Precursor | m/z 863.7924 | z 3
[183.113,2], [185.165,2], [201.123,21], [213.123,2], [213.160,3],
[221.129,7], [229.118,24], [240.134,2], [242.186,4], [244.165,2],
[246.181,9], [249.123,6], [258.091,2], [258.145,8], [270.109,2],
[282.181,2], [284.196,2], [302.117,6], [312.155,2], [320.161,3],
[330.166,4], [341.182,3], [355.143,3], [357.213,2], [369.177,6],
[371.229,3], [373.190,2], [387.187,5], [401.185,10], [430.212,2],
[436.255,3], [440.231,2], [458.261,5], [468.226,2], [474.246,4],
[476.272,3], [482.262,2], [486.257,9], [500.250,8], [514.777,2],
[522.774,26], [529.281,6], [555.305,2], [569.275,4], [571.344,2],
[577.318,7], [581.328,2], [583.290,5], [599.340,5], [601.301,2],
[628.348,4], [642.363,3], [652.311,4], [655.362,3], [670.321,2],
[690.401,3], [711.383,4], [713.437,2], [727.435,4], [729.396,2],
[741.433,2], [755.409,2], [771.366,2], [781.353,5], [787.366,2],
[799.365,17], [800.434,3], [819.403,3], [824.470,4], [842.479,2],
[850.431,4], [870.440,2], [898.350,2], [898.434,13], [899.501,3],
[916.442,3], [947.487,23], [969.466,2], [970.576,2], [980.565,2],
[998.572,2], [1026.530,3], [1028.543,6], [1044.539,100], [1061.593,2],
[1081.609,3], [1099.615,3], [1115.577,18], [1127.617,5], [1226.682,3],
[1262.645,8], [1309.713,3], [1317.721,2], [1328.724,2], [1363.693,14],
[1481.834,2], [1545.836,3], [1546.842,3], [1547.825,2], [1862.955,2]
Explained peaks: internal VL-CO (185.165); a2 (201.123); internal VL (213.160); internal TF-CO (221.129); b2 (229.118); internal TGV-H2O (240.134); internal LK (242.186); y2 (246.181); internal TF (249.123); internal PC[Carbamidomethyl] (258.091); internal TGV (258.145); internal PGM[Oxidation] (302.117); b3-H2O (312.155); internal TFA (320.161); b3 (330.166); internal PPC[Carbamidomethyl] (355.143); y3-H2O (357.213); b4-H2O (369.177); internal TGVL (371.229); b4 (387.187); internal PGM[Oxidation]V (401.185); internal KPGM[Oxidation] (430.212); y4-H2O (458.261); internal PPC[Carbamidomethyl]L (468.226); y8(2+) (474.246); y4 (476.272); b5 (486.257); b10(2+) (514.777); y9(2+) (522.774); b11-H2O(2+) (555.305); internal PPC[Carbamidomethyl]LT (569.275); a6 (571.344); y5 (577.318); b6-H2O (581.328); b6 (599.340); internal PGM[Oxidation]VVT (601.301); b13-H2O(2+) (655.362); internal PPC[Carbamidomethyl]LTT (670.321); y6 (690.401); b7 (727.435); b14-NH3(2+) (729.396); y7 (850.431); y8 (947.487); y9-H2O (1026.530); b10 (1028.543); y9 (1044.539); a11 (1099.615); y10 (1115.577); b11 (1127.617); b12 (1226.682); y11 (1262.645); b13-H2O (1309.713); y12 (1363.693); b15-CH4SO (1481.834); b15 (1545.836); b15 isotope (1546.842); y17 (1862.955)
Peptide: VETGVLKPGM[Oxidation]VVTFAPPC[Carbamidomethyl]LTTEVK, 0.98
Modifications: oxidation on M10 and carbamidomethylation on C18
Monoisotopic mass: 2588.3594 Da
Share of listed intensity explained: 75%
Bond coverage: 18 of 23
Observed mass: 2588.355 Da
Order not shown by the fragments: V1-E2, P8-M10, T21-E22, V23-K24

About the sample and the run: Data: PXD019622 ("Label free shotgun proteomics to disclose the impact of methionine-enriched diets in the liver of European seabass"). The origin of the sample is Dicentrarchus labrax. Sample details: material: liver; time: 85 days of feeding. Enzyme: trypsin. The spectra were recorded on Q Exactive.